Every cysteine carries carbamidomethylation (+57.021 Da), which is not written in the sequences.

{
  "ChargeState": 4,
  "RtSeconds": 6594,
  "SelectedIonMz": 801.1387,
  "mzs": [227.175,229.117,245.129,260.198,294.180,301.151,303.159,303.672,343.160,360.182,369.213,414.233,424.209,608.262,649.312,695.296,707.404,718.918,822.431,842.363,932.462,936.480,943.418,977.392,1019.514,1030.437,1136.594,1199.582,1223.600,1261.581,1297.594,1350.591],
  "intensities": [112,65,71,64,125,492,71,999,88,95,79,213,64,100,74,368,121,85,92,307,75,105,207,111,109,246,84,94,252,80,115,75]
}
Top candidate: VGSSFLYSKNDPFLVSYPGLSTFSSNMEK
Conf.: 0.60
Next best: something unlisted - 0.40
Precursor neutral mass: 3200.526 Da
Annotated peaks:
- 608.262: y5
- 649.312: y12²⁺
- 695.296: y6
- 842.363: y7
- 943.418: y8
- 1030.437: y9
- 1297.594: y12

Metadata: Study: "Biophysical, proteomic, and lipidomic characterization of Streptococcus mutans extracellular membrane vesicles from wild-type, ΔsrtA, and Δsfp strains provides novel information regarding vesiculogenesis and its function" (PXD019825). The analysed material came from Streptococcus mutans serotype C. The sample: material: cytoplasmic membrane; medium: Terleckyj defined medium; genotype: wild type. Enzyme: trypsin. Instrument used: Q Exactive HF.